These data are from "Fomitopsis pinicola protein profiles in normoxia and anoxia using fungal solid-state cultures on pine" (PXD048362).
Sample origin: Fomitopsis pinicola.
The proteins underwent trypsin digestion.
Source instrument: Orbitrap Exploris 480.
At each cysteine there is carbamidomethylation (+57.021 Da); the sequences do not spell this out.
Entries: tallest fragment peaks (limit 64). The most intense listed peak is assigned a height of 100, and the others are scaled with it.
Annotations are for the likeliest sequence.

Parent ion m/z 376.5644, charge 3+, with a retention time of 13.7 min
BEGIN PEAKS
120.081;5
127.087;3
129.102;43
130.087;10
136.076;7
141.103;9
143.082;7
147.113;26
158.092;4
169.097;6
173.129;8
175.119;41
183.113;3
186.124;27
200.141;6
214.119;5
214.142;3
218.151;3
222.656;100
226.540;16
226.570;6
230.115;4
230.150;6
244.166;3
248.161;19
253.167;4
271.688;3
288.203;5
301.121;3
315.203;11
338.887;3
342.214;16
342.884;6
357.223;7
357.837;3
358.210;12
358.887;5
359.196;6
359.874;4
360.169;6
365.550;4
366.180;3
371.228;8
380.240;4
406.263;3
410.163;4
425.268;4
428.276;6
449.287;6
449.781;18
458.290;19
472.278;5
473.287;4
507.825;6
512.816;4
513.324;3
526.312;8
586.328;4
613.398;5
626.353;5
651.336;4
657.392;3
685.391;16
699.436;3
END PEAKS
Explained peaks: y1+ +K at 147.113, y2+ +A at 218.151, y3+ +P at 315.203, y5++ +VK at 271.688, y6+ +D at 657.392, b2+ +AA at 143.082, b3+ +S at 230.115, b6+ +IKD at 586.328, b7+ +V at 685.391, y1-H2O+ at 129.102, y1-NH3+ at 130.087, y2-H2O+ at 200.141
Peptide call: AASIKDVKPAK
Match probability: 0.99
PTMs: none | Calculated monoisotopic mass: 1126.6710 Da | Error: +0.3 ppm | Intensity explained: 22% | Backbone bonds with an ion: 8 of 10 | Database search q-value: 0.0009 | Neutral mass: 1126.671 Da | Stretches of unproven order: I4-K5